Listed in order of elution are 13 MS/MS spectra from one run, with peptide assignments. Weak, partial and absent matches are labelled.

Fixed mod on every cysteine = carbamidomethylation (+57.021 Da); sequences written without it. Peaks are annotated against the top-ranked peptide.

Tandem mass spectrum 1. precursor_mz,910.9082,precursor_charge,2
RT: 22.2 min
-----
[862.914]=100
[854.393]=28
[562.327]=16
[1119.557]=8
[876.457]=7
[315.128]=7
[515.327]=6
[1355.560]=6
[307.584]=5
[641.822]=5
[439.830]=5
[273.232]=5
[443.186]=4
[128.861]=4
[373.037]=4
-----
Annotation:
b(3) +DAQ 315.128
b(4) +Q 443.186
Leading candidate: DAQQDARDKMEDIER selected as M+1
Posterior probability: 40%
Other candidates: DAQQ(deam)DARDKMEDIER (prob. 10%)

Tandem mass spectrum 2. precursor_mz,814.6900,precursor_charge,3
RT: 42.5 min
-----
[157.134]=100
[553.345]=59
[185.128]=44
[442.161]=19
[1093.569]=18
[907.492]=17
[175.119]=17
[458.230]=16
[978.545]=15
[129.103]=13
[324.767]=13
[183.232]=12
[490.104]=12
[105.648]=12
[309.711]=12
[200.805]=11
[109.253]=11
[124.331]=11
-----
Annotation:
y(1) +R 175.119
y(7) 907.492
y(8) +A 978.545
y(9) +D 1093.569
b(2) +AL 185.128
a(2) 157.134
Leading candidate: ALTDDSDENEEEDAFTDQKIR selected as M+1
Posterior probability: 65%
Other candidates: ALTDDSDEN(deam)EEEDAFTDQKIR (prob. 25%)

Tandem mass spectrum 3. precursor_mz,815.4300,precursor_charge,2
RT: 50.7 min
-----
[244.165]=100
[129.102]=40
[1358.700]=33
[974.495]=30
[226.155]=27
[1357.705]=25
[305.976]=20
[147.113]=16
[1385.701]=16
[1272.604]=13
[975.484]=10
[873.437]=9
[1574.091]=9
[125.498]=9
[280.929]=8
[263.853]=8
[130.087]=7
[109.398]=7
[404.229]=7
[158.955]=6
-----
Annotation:
y(1) +K 147.113
y(2) +P 244.165
b(11) 1272.604
b(12) +L 1385.701
y(1)-H2O 129.102
y(1)-NH3 130.087
y(2)-H2O 226.155
a(12) 1357.705
a(12) 13C 1358.700
Leading candidate: KFRLEAPDADELPK selected as M+1
Posterior probability: 60%

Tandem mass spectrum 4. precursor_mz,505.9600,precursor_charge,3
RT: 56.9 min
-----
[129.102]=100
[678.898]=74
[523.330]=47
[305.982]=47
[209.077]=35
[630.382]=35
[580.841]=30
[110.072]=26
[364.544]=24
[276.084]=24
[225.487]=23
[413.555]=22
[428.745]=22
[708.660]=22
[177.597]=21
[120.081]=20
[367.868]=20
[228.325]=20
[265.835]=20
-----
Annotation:
y(8)^2+ 523.330
y(9)^2+ +D 580.841
y(10)^2+ +V 630.382
y(11)^2+ +P 678.898
imm. F 120.081
Leading candidate: GTPVDERLFLIVR selected as M+1
Posterior probability: 90%
Matched intensity: 33%
Order not fixed by the main ion series: G1-T2, E6-R13

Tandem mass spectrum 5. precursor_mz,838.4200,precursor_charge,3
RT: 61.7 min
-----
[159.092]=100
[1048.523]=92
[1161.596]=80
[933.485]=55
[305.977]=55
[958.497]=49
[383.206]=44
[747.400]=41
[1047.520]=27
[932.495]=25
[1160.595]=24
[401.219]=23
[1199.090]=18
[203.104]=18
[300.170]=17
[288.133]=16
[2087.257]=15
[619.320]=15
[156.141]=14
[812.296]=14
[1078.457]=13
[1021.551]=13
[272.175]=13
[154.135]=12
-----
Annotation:
y(10) 1047.520
y(11) +L 1160.595
b(7) 747.400
b(4)-H2O 401.219
y(10) 13C 1048.523
y(11) 13C 1161.596
Leading candidate: TLFGTNLASQFDGLSSNPSKSQGR selected as M+1
Posterior probability: 55%

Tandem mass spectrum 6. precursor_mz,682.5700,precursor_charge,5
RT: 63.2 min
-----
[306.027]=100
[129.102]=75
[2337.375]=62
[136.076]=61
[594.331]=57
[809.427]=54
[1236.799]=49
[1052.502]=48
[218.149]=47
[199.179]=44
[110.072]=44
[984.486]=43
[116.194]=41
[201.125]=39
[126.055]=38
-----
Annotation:
y(2) +AK 218.149
y(6) 594.331
y(9) +GAS 809.427
y(11) +DQ 1052.502
y(1)-H2O 129.102
y(2)-NH3 201.125
imm. H 110.072
imm. Y 136.076
Leading candidate: SGLTPLHVAAHYDNQKVALLLLDQGASPHAAAK selected as M+2
Posterior probability: 35%
Other candidates: SGLTPLHVAAHYDN(deam)QKVALLLLDQGASPHAAAK selected as M+1 (prob. 20%)

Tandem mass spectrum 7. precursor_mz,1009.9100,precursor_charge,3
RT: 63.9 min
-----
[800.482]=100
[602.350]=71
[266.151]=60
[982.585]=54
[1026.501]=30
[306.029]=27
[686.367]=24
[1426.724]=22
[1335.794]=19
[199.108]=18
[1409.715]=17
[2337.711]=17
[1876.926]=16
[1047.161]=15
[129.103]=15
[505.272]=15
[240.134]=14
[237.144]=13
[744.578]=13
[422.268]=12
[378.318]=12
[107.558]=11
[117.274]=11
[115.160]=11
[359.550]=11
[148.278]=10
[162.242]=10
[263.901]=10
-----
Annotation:
y(6) 602.350
y(10) 982.585
y(17)^2+ 800.482
b(6) 686.367
b(10) 1026.501
b(14) 1426.724
y(1)-H2O 129.103
b(14)-NH3 1409.715
int. TP 199.108
int. APA 240.134
int. PPA 266.151
int. PPAPAA 505.272
Leading candidate: MLVARDPAGDISVTPPAPAALPVALPTVASK selected as M+2
Posterior probability: 60%

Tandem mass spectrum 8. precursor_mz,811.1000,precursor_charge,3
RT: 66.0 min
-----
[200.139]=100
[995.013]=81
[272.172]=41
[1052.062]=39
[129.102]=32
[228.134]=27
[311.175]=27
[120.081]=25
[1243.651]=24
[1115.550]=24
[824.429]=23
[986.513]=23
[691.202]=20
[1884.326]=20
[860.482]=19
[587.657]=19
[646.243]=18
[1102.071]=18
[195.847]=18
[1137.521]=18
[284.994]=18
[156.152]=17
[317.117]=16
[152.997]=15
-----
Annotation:
y(2) +PR 272.172
y(9) 986.513
y(10) +E 1115.550
y(11) +K 1243.651
y(15)^2+ 824.429
y(18)^2+ +EVL 995.013
y(20)^2+ +TI 1102.071
b(2) +NL 228.134
b(3)-H2O 311.175
a(2) 200.139
Leading candidate: NLTIEVLMSSVKEEVASAKEPR selected as M+1
Posterior probability: 90%
Matched intensity: 57%
Order not fixed by the main ion series: N1-L2, T3-I4, E5-L7, M8-V11, E14-E20, P21-R22

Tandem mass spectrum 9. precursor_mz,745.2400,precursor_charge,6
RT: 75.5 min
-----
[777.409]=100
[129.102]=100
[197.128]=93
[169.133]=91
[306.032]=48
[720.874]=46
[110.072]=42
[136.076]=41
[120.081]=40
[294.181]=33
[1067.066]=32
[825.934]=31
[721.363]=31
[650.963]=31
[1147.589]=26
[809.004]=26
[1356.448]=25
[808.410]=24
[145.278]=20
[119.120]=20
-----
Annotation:
y(2) +FK 294.181
y(10) 1147.589
y(18)^2+ 1067.066
b(13)^2+ 720.874
b(14)^2+ +L 777.409
b(15)^2+ +P 825.934
y(1)-H2O 129.102
int. PV-CO 169.133
int. PV 197.128
imm. H 110.072
imm. F 120.081
imm. Y 136.076
Leading candidate: TTKVTWLAETTHALPIPVICVTYEHLITKPVLGKDEDFK selected as M+2
Posterior probability: 60%

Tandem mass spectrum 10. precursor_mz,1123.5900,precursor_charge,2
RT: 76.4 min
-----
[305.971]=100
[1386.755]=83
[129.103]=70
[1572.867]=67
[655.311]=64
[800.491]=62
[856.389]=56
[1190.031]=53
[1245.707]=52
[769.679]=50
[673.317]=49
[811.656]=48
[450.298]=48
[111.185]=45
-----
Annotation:
y(8) 800.491
y(13) 1386.755
y(14) +W 1572.867
b(6) 673.317
b(6)-H2O 655.311
Leading candidate: DTAEKQWAETWVLTLAGVAR selected as M+1
Posterior probability: 60%

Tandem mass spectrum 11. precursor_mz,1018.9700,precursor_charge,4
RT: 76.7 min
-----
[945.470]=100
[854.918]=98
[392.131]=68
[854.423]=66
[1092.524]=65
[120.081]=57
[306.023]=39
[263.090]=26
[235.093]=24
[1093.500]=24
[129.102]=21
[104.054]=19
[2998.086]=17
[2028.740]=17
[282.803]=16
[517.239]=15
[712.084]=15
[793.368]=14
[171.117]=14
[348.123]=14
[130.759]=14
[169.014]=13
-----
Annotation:
y(7) 945.470
y(8) +F 1092.524
y(14)^2+ 854.423
b(2) +MM 263.090
b(3) +E 392.131
y(1)-H2O 129.102
a(2) 235.093
int. SME 348.123
int. PGTFN 517.239
imm. M 104.054
imm. F 120.081
y(14)^2+ 13C 854.918
Leading candidate: MMEMFGLVEKDFSSVEGVSMEPGTFNVFPCYQLHK selected as M+2
Posterior probability: 55%
Other candidates: MMEMFGLVEKDFSSVEGVSMEPGTFN(deam)VFPCYQLHK selected as M+1 (prob. 5%)

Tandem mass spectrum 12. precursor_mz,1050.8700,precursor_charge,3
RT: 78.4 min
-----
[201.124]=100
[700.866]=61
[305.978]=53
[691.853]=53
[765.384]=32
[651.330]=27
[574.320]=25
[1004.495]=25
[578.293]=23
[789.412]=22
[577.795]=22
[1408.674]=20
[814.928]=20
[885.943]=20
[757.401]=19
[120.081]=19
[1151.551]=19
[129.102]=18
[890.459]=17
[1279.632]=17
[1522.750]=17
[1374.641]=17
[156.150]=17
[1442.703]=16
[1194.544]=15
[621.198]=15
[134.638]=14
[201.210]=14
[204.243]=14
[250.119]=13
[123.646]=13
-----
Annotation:
y(5) 574.320
y(7) +SQ 789.412
y(8) +T 890.459
y(9) +N 1004.495
y(11) +QF 1279.632
y(12) +E 1408.674
b(12)^2+ 691.853
b(13)^2+ +F 765.384
b(14)^2+ +V 814.928
y(1)-H2O 129.102
a(2) 201.124
imm. F 120.081
Leading candidate: DLPTSFVKEIHDFVLEQFNTSQGELQK selected as M+1
Posterior probability: 90%
Matched intensity: 47%
Order not fixed by the main ion series: D1-D12, Q17-F18, S21-Q22, G23-K27

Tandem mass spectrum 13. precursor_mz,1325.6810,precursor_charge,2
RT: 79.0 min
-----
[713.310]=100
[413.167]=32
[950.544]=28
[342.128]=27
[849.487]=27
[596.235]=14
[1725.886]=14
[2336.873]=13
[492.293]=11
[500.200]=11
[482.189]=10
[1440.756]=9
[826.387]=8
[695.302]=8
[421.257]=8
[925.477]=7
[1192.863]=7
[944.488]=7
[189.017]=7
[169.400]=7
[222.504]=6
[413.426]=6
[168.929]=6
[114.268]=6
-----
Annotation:
y(3) +FVR 421.257
y(4) +A 492.293
y(7) +PFI 849.487
y(8) +T 950.544
y(12) 1440.756
y(15) +GEV 1725.886
b(3) +(+26)-DAE 342.128
b(4) +A 413.167
b(5) +S 500.200
b(7) +NV 713.310
b(8) +L 826.387
b(9) +V 925.477
b(5)-H2O 482.189
b(6)-H2O 596.235
b(7)-H2O 695.302
Leading candidate: (+26)-DAEASNVLVGEVDFLDTPFIAFVR
Posterior probability: 40%

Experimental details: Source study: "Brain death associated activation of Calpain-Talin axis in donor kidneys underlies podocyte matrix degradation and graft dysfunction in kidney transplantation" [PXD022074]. Sample organism: Homo sapiens. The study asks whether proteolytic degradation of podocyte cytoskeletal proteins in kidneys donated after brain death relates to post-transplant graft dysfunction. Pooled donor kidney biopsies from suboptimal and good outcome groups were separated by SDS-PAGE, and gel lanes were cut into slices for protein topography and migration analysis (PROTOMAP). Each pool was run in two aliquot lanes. Sample conditions: run type: fraction series; material: kidney cortex biopsy, pooled; fraction: gel slice 05. The digestion used trypsin. Data were collected on Q Exactive HF.